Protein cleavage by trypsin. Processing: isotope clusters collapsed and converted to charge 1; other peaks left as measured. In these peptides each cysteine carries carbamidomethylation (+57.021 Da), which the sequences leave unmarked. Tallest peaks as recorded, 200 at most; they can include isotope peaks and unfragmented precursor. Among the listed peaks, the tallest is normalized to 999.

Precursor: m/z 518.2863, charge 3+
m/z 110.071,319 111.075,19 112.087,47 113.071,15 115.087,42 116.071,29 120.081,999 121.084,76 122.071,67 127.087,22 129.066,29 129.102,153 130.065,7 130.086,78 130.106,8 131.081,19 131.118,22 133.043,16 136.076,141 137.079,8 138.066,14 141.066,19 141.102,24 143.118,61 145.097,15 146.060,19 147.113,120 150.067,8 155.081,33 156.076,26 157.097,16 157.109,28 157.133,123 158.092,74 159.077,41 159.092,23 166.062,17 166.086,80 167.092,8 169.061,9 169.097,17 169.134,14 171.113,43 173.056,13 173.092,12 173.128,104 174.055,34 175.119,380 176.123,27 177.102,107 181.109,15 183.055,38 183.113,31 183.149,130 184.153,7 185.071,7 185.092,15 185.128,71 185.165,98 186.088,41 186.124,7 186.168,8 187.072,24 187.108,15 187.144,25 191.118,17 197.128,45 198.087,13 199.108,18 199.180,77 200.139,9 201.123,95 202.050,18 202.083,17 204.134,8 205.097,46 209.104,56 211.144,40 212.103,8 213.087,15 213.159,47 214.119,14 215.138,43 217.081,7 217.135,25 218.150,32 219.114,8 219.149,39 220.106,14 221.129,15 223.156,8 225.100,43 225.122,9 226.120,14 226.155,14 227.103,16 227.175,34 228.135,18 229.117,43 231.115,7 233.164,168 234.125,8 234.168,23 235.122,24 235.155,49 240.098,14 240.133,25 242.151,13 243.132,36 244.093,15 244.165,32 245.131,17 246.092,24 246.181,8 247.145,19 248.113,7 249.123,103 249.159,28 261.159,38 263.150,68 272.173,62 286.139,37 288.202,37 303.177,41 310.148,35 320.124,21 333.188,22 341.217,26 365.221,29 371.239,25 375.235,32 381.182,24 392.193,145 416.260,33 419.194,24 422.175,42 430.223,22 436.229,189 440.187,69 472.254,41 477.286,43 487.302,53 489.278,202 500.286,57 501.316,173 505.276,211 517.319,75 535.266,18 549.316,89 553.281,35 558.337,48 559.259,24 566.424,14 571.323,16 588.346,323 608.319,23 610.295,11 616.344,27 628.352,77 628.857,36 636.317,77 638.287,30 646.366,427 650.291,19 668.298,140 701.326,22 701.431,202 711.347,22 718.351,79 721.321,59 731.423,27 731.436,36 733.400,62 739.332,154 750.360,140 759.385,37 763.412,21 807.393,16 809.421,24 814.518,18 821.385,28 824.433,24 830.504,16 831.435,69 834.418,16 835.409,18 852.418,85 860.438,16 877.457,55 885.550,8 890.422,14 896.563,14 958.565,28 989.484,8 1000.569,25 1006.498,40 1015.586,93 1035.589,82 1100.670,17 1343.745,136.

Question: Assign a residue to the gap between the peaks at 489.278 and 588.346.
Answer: For a gap of 99.068, the match is valine (V), with residue mass 99.068.

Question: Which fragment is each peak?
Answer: y1 175.119, y2 288.202, y3 375.235, y4 489.278, y5 588.346, y6 701.431, y7 814.518, y8 885.550, y9 1000.569, b2 225.100, b4 440.187, b6 668.298, b7 739.332, b8 852.418, y1-H2O 157.109, y1-NH3 158.092, y4-NH3 472.254, y5-NH3 571.323, b4-H2O 422.175, b5-H2O 535.266, b6-H2O 650.291, b7-H2O 721.321, b8-H2O 834.418, imm. H 110.071, imm. R-NH3 112.087, imm. H 13C 111.075, y1 13C 176.123

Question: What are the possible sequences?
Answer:
* HSNTIDALLVNSLR, very high, 99%

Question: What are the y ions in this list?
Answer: y1, y2, y3, y4, y5, y6, y7, y8 and y9.

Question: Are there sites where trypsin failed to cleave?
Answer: None.

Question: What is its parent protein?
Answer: Sorting nexin-13 isoform X1 (LOC118267040, A0A9R0EIX0, Spodoptera frugiperda), residues 797 to 810; the same sequence is also encoded elsewhere (other genes: 2).